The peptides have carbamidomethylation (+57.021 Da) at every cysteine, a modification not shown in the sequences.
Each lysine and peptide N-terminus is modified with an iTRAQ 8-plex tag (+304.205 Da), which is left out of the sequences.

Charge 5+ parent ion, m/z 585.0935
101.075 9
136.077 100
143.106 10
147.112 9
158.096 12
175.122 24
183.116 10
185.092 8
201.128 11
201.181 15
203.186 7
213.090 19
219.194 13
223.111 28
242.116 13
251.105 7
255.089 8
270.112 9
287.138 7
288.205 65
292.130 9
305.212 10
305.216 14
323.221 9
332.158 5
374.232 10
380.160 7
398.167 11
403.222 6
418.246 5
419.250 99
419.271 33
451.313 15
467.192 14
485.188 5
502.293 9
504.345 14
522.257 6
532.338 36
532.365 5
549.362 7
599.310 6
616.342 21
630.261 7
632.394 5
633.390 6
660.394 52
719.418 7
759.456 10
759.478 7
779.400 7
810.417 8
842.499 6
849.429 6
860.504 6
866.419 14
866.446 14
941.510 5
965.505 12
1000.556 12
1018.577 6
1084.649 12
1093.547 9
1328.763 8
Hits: {"NLQVTASYPDGQSYQVSYNVDLR": 0.99}
PTMs: only the fixed ones | Mass error: -6.8 ppm | Bonds covered: 15 of 22 | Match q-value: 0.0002 | Precursor neutral mass: 2920.431 Da | Order not fixed by the main ion series: A6-S7, Y8-Y14
Interpreted peaks: 136.077 -> immonium Y, 419.250 -> b1, 288.205 -> y2, 660.394 -> b3, 532.338 -> b2, 175.122 -> y1, 616.342 -> y5, 866.446 -> y7, 504.345 -> a2, 1000.556 -> b7-H2O, 965.505 -> y8, 398.167 -> int(PDGQ), 759.456 -> b4, 305.212 -> tag ion, 502.293 -> y4, 292.130 -> int(YQ), 1093.547 -> y9, 779.400 -> y6, 842.499 -> b5-H2O, 599.310 -> y5-NH3, 1018.577 -> b7, 403.222 -> y3, 860.504 -> b5, 632.394 -> a3

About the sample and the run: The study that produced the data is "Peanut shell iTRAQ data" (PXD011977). This sample is of Arachis hypogaea origin. Experimental condition: run type: fraction series; material: shell; extract: high-pH reversed-phase peptide fraction; itraq channels: mixed treatment conditions. Digestion protease: trypsin. Mass spectrometer: TripleTOF 5600.